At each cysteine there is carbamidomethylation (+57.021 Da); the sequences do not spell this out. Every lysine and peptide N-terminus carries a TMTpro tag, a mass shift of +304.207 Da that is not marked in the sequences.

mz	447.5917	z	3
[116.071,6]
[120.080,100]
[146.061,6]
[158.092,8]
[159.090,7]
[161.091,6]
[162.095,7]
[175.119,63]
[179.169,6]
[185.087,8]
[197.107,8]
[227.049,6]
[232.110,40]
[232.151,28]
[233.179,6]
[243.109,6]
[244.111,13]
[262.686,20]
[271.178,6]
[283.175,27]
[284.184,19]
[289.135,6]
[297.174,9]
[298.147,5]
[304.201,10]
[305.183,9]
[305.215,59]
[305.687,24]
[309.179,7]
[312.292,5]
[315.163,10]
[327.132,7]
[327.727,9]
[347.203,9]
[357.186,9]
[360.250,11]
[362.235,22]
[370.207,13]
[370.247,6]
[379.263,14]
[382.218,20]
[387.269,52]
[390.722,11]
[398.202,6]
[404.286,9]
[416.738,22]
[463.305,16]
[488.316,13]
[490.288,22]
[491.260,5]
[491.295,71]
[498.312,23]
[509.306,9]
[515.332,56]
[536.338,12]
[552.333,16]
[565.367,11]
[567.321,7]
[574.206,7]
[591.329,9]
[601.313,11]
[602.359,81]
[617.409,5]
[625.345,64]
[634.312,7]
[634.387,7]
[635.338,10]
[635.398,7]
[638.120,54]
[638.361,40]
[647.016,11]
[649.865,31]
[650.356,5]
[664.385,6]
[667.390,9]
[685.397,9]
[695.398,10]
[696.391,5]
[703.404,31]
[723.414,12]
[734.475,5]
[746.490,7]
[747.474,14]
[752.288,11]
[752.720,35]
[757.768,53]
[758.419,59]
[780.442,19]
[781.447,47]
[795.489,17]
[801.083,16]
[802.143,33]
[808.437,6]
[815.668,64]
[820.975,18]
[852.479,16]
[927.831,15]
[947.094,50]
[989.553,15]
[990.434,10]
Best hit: WFTSQVIR
Confidence: 99%
Modified residues: only the fixed ones; Calculated monoisotopic mass: 1339.7573 Da; Matched intensity: 34%; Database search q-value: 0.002; Protein: Cytoplasmic dynein 1 heavy chain 1 (DYNC1H1, Q14204); Location: 3053-3060; Organism: Homo sapiens; Precursor neutral mass: 1339.753 Da
Ions assigned:
120.080,Imm-F
158.092,y1-NH3
159.090,Imm-W
175.119,y1
271.178,y2-NH3
305.215,intact tag
315.163,SQV internal
370.247,y3-NH3
387.269,y3
416.738,y7-H2O 2+
463.305,a1
491.295,b1
498.312,y4-NH3
515.332,y4
602.359,y5
638.361,b2
685.397,y6-H2O
703.404,y6
808.437,b4-H2O

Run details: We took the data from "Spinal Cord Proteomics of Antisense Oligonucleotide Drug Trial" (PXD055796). The sample analysed here came from Homo sapiens. Sample conditions: run type: fraction series; material: spinal cord tissue; extract: high-pH reversed-phase peptide fraction; fraction: 25. Protease for the digest: trypsin. The peptide ions were fragmented by HCD; the mass spectrometer was Orbitrap Astral.